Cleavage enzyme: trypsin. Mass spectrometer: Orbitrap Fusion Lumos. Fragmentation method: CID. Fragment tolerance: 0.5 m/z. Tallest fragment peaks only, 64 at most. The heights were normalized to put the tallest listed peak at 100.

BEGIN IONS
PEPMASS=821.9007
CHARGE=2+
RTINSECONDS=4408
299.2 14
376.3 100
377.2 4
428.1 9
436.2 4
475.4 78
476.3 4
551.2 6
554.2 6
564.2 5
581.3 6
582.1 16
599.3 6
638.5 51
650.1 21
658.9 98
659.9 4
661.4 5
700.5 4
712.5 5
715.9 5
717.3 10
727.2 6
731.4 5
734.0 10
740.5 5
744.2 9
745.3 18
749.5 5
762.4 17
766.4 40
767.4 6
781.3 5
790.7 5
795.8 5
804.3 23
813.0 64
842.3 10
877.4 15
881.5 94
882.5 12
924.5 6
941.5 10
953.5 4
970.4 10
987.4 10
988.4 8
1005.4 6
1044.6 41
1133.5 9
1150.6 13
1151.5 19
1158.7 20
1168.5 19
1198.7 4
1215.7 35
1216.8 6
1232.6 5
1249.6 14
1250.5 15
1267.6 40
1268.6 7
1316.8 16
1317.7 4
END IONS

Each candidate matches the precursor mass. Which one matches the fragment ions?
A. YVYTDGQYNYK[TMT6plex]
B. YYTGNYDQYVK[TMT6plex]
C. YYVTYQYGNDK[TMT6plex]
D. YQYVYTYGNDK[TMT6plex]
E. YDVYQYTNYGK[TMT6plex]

Candidate B. Looking at matched b and y ions, we get 3 for A, 18 for B, 6 for C, 5 for D and 3 for E.

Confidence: 0.99
What each peak is:
y(1) 376.3
y(9)^2+ 658.9
y(5) 881.5
y(2) 475.4
p-H2O^2+ 813.0
y(3) 638.5
y(6) 1044.6
y(4) 766.4
b(10) 1267.6
y(8) 1215.7
y(9)-H2O^2+ 650.1
y(7) 1158.7
b(9)-NH3 1151.5
b(9) 1168.5
b(6)-NH3 745.3
b(6) 762.4
y(9) 1316.8
b(10)-NH3 1250.5
b(7) 877.4
a(2) 299.2
b(10)-H2O 1249.6
b(9)-H2O 1150.6
y(5) 13C 882.5
b(8)-H2O 987.4
b(3) 428.1
b(10) 13C 1268.6
b(8) 1005.4
b(5) 599.3
y(8) 13C 1216.8
b(5)-H2O 581.3
y(4) 13C 767.4
y(10)^2+ 740.5
y(4)-NH3 749.5
y(10)-H2O^2+ 731.4
y(1) 13C 377.2
y(2) 13C 476.3
y(9) 13C 1317.7
y(8)-NH3 1198.7